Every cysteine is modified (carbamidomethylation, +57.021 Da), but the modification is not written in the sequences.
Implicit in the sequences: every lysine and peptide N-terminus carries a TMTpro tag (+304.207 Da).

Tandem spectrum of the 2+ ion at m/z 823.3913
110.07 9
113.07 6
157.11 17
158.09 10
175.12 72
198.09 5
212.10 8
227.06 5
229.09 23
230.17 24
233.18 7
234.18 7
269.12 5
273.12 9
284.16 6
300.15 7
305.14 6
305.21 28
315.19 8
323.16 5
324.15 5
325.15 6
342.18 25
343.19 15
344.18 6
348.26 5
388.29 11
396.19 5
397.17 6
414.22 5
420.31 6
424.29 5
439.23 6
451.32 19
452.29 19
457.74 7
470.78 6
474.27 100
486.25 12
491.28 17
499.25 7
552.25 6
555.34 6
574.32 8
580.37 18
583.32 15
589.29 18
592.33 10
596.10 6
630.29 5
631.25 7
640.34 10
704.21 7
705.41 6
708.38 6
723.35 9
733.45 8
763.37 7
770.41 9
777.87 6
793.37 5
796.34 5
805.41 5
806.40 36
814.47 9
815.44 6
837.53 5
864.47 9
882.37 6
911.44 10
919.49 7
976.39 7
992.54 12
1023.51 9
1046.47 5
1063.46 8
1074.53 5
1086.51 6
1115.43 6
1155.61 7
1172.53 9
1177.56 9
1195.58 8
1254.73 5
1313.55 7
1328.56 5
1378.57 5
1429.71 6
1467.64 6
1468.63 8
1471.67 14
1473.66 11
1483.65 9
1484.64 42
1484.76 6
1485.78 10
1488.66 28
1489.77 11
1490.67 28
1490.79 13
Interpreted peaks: 175.12 (y1), 474.27 (y4), 589.29 (y5), 1063.46 (y10), 452.29 (b1), 583.32 (b2), 640.34 (b3), 1172.53 (b8), 1471.67 (b11), 157.11 (y1-H2O), 158.09 (y1-NH3), 273.12 (y2-NH3), 911.44 (b6-NH3), 424.29 (a1), 555.34 (a2), 305.21 (tag ion)
Suggested sequence: FMGNSSEDALDR
Reliability: 0.99
Modified residues: only the fixed ones
Precursor error: -3.5 ppm
Explained intensity: 31%
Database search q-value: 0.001
From protein: Sodium/hydrogen exchanger 6 (SLC9A6, Q92581)
Taxon: Homo sapiens
Precursor neutral mass: 1644.768 Da
Residues whose order the peaks leave open: N4-E7, A9-D11

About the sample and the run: Sample: Homo sapiens. Recorded for this sample: run type: fraction series; material: spinal cord tissue; extract: high-pH reversed-phase peptide fraction; fraction: 56. The protease used was trypsin. The fragmentation method was HCD, and the measurements were made on Orbitrap Astral.